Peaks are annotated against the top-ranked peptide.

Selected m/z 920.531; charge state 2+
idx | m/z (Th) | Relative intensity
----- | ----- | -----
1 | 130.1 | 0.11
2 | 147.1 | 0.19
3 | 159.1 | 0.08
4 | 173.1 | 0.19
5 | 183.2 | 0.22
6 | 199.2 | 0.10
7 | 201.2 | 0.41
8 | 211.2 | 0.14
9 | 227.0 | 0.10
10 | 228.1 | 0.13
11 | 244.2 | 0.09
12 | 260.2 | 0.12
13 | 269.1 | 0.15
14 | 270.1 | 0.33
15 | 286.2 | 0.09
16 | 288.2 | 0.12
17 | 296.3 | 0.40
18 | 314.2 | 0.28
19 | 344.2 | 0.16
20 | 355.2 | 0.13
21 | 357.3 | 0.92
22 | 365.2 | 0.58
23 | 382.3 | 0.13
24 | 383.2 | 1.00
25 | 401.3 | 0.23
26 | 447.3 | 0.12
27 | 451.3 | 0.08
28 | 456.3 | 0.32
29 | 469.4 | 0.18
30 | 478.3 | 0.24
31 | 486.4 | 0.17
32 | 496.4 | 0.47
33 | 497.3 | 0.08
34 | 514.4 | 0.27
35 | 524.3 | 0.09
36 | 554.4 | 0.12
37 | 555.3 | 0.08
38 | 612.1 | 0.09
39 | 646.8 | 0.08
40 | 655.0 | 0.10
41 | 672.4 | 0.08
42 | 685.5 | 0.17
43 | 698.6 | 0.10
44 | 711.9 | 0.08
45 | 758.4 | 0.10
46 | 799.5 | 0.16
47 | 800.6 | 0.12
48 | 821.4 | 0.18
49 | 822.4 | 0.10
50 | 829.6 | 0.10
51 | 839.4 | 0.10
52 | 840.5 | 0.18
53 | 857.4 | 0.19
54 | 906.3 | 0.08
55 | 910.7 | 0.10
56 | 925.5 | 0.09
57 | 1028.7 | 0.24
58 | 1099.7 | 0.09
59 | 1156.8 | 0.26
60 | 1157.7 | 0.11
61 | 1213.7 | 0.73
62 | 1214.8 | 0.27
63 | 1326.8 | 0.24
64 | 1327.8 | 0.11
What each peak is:
mz,ion
147.1,y1
173.1,a2
183.2,b2-H2O
201.2,b2
260.2,y2
286.2,a3
296.3,b3-H2O
314.2,b3
357.3,y3
383.2,b4-H2O
401.3,b4
456.3,y4
486.4,a5
496.4,b5-H2O
497.3,b5-H2O isotope
514.4,b5
685.5,y6
799.5,y7
1028.7,y9
1099.7,y10
1156.8,y11
1157.7,y11 isotope
1213.7,y12
1214.8,y12 isotope
1326.8,y13
1327.8,y13 isotope
Call: ISISLIGGATQNTQVPIK 0.99
Formula: C81H142N22O26
Theoretical neutral mass: 1839.0466 Da
Share of listed intensity explained: 60%
Cleavages seen: 14 of 17
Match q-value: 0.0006
Species: Fusarium oxysporum
Precursor neutral mass: 1839.047 Da
Order not shown by the fragments: I1-S2, T10-Q11, T13-Q14

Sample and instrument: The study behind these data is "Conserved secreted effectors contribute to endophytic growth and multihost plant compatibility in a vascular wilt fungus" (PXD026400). The biological source of the sample is Fusarium oxysporum f. sp. lycopersici 4287. Experimental condition: strain: 4287; extract: secreted proteins, 3 kDa cutoff concentrate, in-gel trypsin digest. Enzyme used for proteolysis: trypsin. Data were collected on LTQ Orbitrap Elite. The fragment scans are low resolution (about ±0.5 m/z).